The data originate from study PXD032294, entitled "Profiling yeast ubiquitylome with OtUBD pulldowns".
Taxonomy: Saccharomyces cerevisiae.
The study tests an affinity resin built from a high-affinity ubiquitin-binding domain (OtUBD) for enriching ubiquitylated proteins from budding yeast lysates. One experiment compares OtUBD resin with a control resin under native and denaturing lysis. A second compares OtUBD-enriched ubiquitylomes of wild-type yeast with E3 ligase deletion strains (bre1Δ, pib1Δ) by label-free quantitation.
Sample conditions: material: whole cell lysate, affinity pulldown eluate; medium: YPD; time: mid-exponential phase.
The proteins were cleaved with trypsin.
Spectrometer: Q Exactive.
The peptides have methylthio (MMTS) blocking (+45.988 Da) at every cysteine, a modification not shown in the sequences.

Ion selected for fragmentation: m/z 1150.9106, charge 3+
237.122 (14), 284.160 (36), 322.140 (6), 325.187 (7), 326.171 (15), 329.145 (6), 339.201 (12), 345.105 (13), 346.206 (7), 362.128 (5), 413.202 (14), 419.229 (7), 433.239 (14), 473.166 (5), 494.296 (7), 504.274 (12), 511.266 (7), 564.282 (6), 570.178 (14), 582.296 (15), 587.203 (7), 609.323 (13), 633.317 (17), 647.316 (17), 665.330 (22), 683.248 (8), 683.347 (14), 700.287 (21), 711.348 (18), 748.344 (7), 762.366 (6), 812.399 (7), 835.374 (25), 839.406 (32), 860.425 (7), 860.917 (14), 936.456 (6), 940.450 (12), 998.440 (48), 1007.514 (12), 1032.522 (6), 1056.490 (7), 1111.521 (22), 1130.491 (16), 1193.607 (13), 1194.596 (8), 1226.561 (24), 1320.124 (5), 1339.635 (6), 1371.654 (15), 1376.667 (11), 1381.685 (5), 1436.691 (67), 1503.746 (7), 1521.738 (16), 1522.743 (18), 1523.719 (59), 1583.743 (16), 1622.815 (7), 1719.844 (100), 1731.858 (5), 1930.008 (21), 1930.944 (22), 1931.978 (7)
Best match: TYGFLTPNLWAEQPLPVSPLDIYSDEASAQK (0.99)
Modifications: none; Theoretical neutral mass: 3449.7031 Da; Mass error: +2.0 ppm; Matched intensity: 74%; Bond coverage: 20 of 30; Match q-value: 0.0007; Protein: Small ribosomal subunit protein uS5 (RPS2, P25443); Position in protein: 221-251; Organism: Saccharomyces cerevisiae
Identified fragments: 237.122 (a2); 284.160 (internal PVS); 322.140 (b3); 325.187 (internal PNL); 326.171 (internal PLD); 329.145 (internal AEQ); 339.201 (internal QPL); 346.206 (y3); 413.202 (internal SPLD); 419.229 (internal GFLT); 433.239 (y4); 494.296 (internal PLPVS); 504.274 (y5); 511.266 (internal PNLW); 564.282 (b5-H2O); 582.296 (b5); 609.323 (internal PVSPLD); 633.317 (y6); 665.330 (b6-H2O); 683.347 (b6); 711.348 (internal PNLWAE); 748.344 (y7); 762.366 (y14++); 835.374 (y8); 860.425 (y16++); 998.440 (y9); 1007.514 (b9); 1111.521 (y10); 1193.607 (b10); 1226.561 (y11); 1339.635 (y12); 1376.667 (b12-NH3); 1436.691 (y13); 1503.746 (b13-H2O); 1521.738 (b13); 1522.743 (b13 13C); 1523.719 (y14); 1622.815 (y15); 1719.844 (y16); 1731.858 (b15); 1930.008 (y18)